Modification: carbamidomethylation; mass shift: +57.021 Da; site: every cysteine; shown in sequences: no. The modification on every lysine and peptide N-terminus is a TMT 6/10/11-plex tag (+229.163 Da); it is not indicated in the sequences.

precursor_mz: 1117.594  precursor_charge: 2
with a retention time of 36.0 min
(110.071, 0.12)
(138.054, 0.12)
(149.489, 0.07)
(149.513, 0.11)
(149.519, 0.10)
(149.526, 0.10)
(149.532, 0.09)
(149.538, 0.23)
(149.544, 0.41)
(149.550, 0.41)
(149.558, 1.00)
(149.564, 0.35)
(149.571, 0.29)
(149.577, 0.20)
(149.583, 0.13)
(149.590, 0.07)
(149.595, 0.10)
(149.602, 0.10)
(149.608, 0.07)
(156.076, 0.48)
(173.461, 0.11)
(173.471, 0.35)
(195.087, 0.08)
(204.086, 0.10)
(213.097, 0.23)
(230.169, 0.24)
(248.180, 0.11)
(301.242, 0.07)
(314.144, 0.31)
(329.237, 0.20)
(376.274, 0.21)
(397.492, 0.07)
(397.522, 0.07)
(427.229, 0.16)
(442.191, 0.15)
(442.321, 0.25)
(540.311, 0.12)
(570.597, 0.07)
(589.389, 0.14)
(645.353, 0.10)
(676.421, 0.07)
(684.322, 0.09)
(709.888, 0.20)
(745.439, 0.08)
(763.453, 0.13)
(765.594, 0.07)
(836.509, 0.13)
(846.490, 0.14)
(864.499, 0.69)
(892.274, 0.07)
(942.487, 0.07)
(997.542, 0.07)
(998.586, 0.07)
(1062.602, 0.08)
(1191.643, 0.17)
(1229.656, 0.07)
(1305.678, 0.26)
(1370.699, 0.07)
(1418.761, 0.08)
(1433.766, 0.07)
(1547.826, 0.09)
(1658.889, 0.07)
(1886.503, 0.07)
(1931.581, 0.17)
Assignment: VIFSSTPTENIEFILTGH
Confidence: very high, 99%
Chemical formula: C100[13C]4H161N22[15N]O31
Intensity explained: 42%
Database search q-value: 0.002
Labelled peaks:
m/z 110.071: H immonium
m/z 156.076: y1
m/z 195.087: y2-H2O
m/z 213.097: y2
m/z 230.169: intact tag
m/z 301.242: a1
m/z 314.144: y3
m/z 329.237: b1
m/z 427.229: y4
m/z 442.191: internal PTEN
m/z 442.321: b2
m/z 540.311: y5
m/z 589.389: b3
m/z 676.421: b4
m/z 684.322: internal PTENIE
m/z 745.439: b5-H2O
m/z 763.453: b5
m/z 836.509: a6
m/z 846.490: b6-H2O
m/z 864.499: b6
m/z 1062.602: b8
m/z 1191.643: b9
m/z 1305.678: b10
m/z 1370.699: y12
m/z 1418.761: b11

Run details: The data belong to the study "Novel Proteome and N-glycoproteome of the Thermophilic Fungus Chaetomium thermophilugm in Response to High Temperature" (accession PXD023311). This one is from Thermochaetoides thermophila. The sample: strain: CGMCC 3.17990; material: mycelium; medium: CCM medium; time: 3 days growth; temperature: 30, 50 and 55 °C mixed in one TMT set; fraction: 9. Enzyme: trypsin. Spectra were acquired by HCD fragmentation; the instrument was Q Exactive Plus.